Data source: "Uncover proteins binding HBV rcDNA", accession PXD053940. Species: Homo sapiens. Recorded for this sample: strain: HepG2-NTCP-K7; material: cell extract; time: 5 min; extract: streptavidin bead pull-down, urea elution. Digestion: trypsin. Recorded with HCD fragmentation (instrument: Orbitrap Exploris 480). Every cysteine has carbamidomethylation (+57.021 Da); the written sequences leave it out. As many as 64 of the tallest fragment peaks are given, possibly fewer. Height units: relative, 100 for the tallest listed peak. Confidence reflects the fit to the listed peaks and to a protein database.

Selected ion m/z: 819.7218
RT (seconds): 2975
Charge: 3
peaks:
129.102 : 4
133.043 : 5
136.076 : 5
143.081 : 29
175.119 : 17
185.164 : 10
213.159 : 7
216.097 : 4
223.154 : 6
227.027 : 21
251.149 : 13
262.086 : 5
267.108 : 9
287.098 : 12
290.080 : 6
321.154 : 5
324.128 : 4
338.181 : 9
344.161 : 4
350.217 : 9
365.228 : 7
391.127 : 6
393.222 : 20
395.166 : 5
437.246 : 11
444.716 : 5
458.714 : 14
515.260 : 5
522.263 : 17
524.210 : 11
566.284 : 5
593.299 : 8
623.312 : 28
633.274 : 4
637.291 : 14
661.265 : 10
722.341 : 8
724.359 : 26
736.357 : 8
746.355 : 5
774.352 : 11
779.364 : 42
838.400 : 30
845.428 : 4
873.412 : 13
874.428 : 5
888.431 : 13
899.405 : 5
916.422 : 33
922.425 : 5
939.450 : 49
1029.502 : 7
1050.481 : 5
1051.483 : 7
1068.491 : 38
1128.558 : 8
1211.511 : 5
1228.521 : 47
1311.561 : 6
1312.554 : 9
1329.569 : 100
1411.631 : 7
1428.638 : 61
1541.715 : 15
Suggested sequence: (+43.01)-VLHEAEGHIVTCETNTGEVYR
Certainty: 85%
Also possible: nothing close
Formula: C103H161N31O37S
Precursor error: +1.8 ppm
Share of listed intensity explained: 83%
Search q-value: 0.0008
From protein: Small nuclear ribonucleoprotein Sm D3 (SNRPD3, P62318)
Location: 9-29
Labelled peaks: 133.043 [immonium C(cam)], 136.076 [immonium Y], 143.081 [b1], 175.119 [y1], 185.164 [IV-28 internal], 213.159 [IV internal], 216.097 [TN internal], 223.154 [LH-28 internal], 251.149 [LH internal], 262.086 [TC internal], 267.108 [HE internal], 290.080 [CE internal], 321.154 [y2-17], 324.128 [EGH internal], 338.181 [y2], 350.217 [HIV internal], 365.228 [a3], 391.127 [TCE internal], 393.222 [b3], 395.166 [AEGH internal], 437.246 [y3], 458.714 [b8(2+)], 515.260 [b9(2+)], 522.263 [b4], 566.284 [y4], 593.299 [b5], 623.312 [y5], 722.341 [b6], 724.359 [y6], 779.364 [b7], 838.400 [y7], 888.431 [a8], 916.422 [b8], 922.425 [y8-17], 939.450 [y8], 1029.502 [b9], 1050.481 [y9-18], 1068.491 [y9], 1128.558 [b10], 1228.521 [y10], 1311.561 [y11-18], 1312.554 [y11-17], 1329.569 [y11], 1428.638 [y12], 1541.715 [y13]